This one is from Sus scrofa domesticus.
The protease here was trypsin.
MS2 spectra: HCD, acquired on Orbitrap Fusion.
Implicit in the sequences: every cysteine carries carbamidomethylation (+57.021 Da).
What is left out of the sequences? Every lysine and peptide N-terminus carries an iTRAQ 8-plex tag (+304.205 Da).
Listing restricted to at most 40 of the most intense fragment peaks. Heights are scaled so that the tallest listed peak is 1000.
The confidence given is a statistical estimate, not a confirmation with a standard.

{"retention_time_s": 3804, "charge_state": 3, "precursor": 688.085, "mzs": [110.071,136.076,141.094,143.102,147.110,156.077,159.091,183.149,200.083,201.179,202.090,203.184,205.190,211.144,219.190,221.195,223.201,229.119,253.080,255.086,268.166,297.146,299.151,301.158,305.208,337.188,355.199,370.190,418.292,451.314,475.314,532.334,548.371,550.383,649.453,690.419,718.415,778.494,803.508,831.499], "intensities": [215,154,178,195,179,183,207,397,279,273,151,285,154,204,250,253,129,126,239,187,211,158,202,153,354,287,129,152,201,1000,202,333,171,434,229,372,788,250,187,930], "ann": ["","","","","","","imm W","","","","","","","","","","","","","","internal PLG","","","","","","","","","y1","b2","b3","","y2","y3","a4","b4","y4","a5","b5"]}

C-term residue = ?
K (lysine).

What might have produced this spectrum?
GIGWIPLGSVEVVK
Reliability: 0.99
Also possible: none found

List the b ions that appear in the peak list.
b2, b3, b4 and b5.

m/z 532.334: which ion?
The ion b3 accounts for m/z 532.334: the first 3 residues (GIG), charge 1+.